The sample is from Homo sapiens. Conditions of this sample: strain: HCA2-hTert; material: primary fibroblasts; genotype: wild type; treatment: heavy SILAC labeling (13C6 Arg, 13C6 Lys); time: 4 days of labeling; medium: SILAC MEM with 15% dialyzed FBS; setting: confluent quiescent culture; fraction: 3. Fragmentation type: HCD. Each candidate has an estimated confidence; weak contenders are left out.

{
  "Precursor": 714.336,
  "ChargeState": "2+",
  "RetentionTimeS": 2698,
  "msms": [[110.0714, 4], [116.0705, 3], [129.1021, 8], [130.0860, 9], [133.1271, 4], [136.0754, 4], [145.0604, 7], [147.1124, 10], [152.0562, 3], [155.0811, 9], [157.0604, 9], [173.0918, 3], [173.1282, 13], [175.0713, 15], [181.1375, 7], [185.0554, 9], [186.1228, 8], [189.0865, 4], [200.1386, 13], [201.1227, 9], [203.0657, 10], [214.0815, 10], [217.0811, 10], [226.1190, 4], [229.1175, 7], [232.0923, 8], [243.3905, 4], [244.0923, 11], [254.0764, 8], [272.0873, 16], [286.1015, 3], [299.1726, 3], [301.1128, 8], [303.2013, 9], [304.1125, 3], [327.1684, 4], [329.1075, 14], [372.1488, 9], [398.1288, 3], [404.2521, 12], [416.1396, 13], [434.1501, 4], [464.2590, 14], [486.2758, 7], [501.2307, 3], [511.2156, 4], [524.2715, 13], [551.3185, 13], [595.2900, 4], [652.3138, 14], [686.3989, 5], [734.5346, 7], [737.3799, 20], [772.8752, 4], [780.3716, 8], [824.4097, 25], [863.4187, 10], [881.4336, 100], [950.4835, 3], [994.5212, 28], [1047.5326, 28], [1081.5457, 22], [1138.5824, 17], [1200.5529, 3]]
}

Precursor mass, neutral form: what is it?
1426.657 Da [(m/z − 1.00728) × 2].

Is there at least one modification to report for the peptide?
No, nothing to report.

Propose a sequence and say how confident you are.
DSSGSLGSGEFTGVK - 99%

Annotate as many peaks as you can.
mz,ion
147.1124,y1
303.2013,y3
404.2521,y4
551.3185,y5
737.3799,y7
824.4097,y8
881.4336,y9
994.5212,y10
1081.5457,y11
1138.5824,y12
203.0657,b2
434.1501,b5
129.1021,y1-H2O
130.0860,y1-NH3
863.4187,y9-H2O
185.0554,b2-H2O
272.0873,b3-H2O
329.1075,b4-H2O
416.1396,b5-H2O
175.0713,a2
145.0604,internal SG
173.1282,internal SL-CO
201.1227,internal SL
214.0815,internal SSG-H2O
232.0923,internal SSG

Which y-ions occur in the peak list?
y1, y3, y4, y5, y7, y8, y9, y10, y11 and y12.

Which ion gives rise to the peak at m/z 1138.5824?
Assignment for m/z 1138.5824: y12, i.e. the last 12 residues (GSLGSGEFTGVK), charge 1+.

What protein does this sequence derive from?
Epidermal growth factor receptor substrate 15-like 1 (EPS15L1, Q9UBC2), residues 370 to 384.

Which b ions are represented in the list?
b2 and b5.